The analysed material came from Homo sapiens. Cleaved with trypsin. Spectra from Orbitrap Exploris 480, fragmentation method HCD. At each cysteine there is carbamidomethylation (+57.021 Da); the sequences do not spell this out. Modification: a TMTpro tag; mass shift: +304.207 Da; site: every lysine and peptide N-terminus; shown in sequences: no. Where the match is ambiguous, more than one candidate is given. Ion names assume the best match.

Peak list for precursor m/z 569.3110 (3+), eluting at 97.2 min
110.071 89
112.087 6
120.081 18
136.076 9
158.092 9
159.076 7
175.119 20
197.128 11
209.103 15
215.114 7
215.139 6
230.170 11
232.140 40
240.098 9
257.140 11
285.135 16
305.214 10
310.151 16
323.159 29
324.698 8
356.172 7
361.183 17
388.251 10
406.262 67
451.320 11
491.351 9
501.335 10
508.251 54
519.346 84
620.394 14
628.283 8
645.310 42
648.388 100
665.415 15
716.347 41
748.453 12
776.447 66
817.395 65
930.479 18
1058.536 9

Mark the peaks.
{"110.071": "Imm-H", "112.087": "Imm-R-NH3", "120.081": "Imm-F", "158.092": "y(1)-NH3", "175.119": "y(1)", "197.128": "internal IT-H2O", "209.103": "internal AH", "215.114": "y(2)-NH3", "215.139": "internal IT", "232.140": "y(2)", "257.140": "internal HF-CO", "285.135": "internal HF", "305.214": "cleaved tag", "310.151": "internal TAH", "323.159": "y(5)^2", "356.172": "internal AHF", "361.183": "y(3)", "406.262": "b(1)", "491.351": "a(2)", "501.335": "b(2)-H2O", "508.251": "y(4)", "519.346": "b(2)", "620.394": "a(3)", "628.283": "y(5)-NH3", "645.310": "y(5)", "648.388": "b(3)", "716.347": "y(6)", "748.453": "a(4)", "776.447": "b(4)", "817.395": "y(7)", "930.479": "y(8)", "1058.536": "y(9)"}

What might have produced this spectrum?
TLEQITAHFEGR
Certainty: 0.99
Not ruled out: none in contention